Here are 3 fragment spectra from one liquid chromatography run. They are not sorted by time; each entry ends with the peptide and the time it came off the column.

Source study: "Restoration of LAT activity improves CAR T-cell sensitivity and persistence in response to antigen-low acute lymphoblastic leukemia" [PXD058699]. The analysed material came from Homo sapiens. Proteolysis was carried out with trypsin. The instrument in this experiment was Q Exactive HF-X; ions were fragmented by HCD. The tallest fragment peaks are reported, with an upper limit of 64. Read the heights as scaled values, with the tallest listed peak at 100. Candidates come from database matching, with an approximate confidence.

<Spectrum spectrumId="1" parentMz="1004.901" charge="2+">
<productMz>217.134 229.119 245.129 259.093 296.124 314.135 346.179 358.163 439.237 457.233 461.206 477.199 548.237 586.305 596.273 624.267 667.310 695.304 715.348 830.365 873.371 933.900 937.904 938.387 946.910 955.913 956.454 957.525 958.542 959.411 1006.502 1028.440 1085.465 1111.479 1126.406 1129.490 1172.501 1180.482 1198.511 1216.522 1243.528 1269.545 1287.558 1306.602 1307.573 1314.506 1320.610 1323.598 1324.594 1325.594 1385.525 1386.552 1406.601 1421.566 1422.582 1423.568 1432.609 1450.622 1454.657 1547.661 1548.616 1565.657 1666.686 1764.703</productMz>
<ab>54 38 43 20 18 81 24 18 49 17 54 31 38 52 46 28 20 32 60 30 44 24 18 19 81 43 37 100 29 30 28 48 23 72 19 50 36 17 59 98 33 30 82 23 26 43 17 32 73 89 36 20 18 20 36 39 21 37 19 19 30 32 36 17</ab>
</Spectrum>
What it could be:
  FPTDYASTS(+79.97)EDEFGSNR(+6.02): 99%
Peak assignments: 1216.522 is y11-H3PO4 | 1287.558 is y12-H3PO4 | 314.135 is int PTD | 715.348 is y6 | 217.134 is a2 | 461.206 is b4 | 586.305 is y5 | 1129.490 is y10-H3PO4 | 439.237 is y4 | 1028.440 is y9-H3PO4 | 596.273 is a5 | 245.129 is b2 | 1314.506 is y11 | 955.913 is precursor-H3PO4 2+ | 548.237 is int PTDYA | 1450.622 is y13-H3PO4 | 1385.525 is y12 | 1666.686 is y15-H3PO4 | 695.304 is b6 | 1565.657 is y14-H3PO4 | 477.199 is int PTDY | 959.411 is y8 | 1548.616 is y13 | 830.365 is y7 | 624.267 is b5 | 346.179 is b3 | 667.310 is a6 | 1126.406 is y9 | 296.124 is int PTD-H2O | 1764.703 is y15
Elution time: 74.4 minutes

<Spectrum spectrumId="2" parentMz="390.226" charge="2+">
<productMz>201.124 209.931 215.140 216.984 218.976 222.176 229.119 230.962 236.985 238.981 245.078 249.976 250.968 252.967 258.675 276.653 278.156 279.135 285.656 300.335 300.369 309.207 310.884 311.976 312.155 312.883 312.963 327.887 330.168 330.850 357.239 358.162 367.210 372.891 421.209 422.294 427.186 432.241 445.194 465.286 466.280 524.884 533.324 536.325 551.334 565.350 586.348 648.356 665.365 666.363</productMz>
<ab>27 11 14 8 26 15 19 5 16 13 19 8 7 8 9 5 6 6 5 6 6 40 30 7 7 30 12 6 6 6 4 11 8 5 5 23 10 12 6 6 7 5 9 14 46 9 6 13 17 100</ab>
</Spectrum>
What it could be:
  LDELSAK(+4.03): 99%
Peak assignments: 666.363 is y6 | 551.334 is y5 | 309.207 is y3 | 201.124 is a2 | 422.294 is y4 | 229.119 is b2 | 245.078 is int DE | 222.176 is y2 | 648.356 is y6-H2O | 358.162 is b3 | 533.324 is y5-H2O | 330.168 is a3 | 445.194 is int DELS
Elution time: 16.4 minutes

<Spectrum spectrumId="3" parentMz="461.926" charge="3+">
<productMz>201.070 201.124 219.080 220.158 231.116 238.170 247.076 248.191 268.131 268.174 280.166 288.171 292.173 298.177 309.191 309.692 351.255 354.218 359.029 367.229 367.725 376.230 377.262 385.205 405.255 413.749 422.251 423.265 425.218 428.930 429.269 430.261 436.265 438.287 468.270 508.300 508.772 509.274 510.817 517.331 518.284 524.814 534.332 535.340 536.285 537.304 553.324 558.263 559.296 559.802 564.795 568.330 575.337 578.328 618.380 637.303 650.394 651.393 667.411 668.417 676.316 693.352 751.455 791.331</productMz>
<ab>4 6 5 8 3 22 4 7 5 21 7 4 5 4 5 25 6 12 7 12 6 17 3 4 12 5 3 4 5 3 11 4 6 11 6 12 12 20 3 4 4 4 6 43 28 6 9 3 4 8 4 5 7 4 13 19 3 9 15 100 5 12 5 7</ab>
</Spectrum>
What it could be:
  R(+6.02)ELMK(+4.03)T(+79.97)PSISK(+4.03): 99%
Peak assignments: 668.417 is b5 | 535.340 is y5 | 309.692 is y6-H3PO4 2+ | 238.170 is y2 | 268.174 is y5 2+ | 376.230 is b6-H3PO4 2+ | 618.380 is y6-H3PO4 | 405.255 is b3 | 438.287 is y4 | 429.269 is precursor-H3PO4 3+ | 651.393 is b5-NH3 | 220.158 is y2-H2O | 280.166 is int PSI-H2O | 201.124 is int SI | 468.270 is b8-H3PO4 2+ | 351.255 is y3 | 292.173 is b2 | 751.455 is b6-H3PO4 | 425.218 is b6 2+ | 568.330 is b10-H3PO4 2+ | 298.177 is int PSI | 517.331 is y5-H2O | 524.814 is b9-H3PO4 2+ | 564.795 is b9-H2O 2+ | 518.284 is b4-H2O | 558.263 is int LMK(+4.03)T(+79.97) | 377.262 is a3
Elution time: 34.1 minutes